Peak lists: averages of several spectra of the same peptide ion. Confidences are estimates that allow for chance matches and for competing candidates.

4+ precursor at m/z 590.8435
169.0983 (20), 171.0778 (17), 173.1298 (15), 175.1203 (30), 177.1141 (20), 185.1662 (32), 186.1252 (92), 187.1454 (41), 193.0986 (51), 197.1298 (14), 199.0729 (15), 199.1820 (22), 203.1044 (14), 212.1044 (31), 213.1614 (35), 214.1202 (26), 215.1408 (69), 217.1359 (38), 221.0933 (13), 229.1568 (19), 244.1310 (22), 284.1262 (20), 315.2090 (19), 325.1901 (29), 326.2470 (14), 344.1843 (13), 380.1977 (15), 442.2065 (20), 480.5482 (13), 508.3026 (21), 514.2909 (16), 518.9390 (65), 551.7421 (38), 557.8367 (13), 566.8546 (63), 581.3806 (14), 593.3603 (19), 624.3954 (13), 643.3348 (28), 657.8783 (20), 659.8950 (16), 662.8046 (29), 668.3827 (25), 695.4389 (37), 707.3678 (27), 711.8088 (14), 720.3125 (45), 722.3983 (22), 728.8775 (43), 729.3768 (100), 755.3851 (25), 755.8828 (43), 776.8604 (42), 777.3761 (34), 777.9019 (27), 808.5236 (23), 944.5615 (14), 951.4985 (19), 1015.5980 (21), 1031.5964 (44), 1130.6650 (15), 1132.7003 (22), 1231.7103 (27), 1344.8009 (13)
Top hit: LVLIMETELWPNLIAALHKR 0.90
Monoisotopic mass: 2359.3450 Da
Backbone bonds with an ion: 8 of 19
From protein: 3-deoxy-D-manno-octulosonic acid transferase (waaA, P0AC75)
Location: 125-144
Organism: Escherichia coli
Order taken from the database: L1-V2, I4-L9, P11-L13, A16-K19
Assigned peaks:
- y1, 175.12
- a2, 185.17
- b2, 213.16
- b3, 326.25
- y10²⁺, 566.85
- y5, 624.40
- y11²⁺, 659.90
- y6, 695.44
- y7, 808.52
- y10, 1132.70

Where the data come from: Material from Escherichia coli was analysed. Fragmentation used: HCD.